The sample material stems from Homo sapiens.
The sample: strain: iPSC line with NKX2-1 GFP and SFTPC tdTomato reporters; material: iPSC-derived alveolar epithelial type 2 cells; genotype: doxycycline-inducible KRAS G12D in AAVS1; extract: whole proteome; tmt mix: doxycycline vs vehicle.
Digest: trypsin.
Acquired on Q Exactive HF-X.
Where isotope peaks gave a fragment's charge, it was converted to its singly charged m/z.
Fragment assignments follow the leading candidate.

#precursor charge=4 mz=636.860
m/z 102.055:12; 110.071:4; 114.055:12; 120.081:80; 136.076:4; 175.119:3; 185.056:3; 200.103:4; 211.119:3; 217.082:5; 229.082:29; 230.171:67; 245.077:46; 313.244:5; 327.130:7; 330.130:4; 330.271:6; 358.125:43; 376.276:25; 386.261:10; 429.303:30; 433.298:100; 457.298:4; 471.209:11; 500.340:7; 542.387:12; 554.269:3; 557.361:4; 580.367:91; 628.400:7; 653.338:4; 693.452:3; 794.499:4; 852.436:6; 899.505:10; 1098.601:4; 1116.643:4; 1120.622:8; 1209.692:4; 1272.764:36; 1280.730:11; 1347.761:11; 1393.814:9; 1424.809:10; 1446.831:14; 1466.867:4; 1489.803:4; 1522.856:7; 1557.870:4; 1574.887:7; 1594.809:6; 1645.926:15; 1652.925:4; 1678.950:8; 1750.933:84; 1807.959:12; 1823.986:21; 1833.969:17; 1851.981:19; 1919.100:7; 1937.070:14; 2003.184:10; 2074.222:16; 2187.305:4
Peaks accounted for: 376.28 y1, 433.30 y2, 580.37 y3, 693.45 y4, 794.50 y5, 1120.62 y9, 1347.76 y11, 1446.83 y12, 1574.89 y13, 1645.93 y14, 2003.18 y15, 2074.22 y16, 2187.31 y17, 114.06 b1, 229.08 b2, 358.13 b3, 471.21 b4, 899.51 b6, 1098.60 b8, 1424.81 b11, 1750.93 b15, 1851.98 b16, 1557.87 y13-NH3, 1833.97 b16-H2O, 330.13 a3, 1823.99 a16, 200.10 internal AQ, 217.08 internal DT, 245.08 internal DE, 327.13 internal PGGD, 429.30 internal AK[TMT6plex], 500.34 internal AK[TMT6plex]A, 542.39 internal IAK[TMT6plex], 557.36 internal K[TMT6plex]AQ, 628.40 internal AK[TMT6plex]AQ, 102.06 immonium E, 120.08 immonium F, 230.17 cleaved tag
Peptide call: [Acetyl]-ADEIAK[TMT6plex]AQVARPGGDTIFGK[TMT6plex] (prob. 99%)
Elemental formula: C107[13C]8H188N28[15N]2O34
Matched intensity: 82%
Bonds covered: 15 of 19
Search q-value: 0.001
Taxon: Homo sapiens
Stretches of unproven order: A10-R11, P12-D15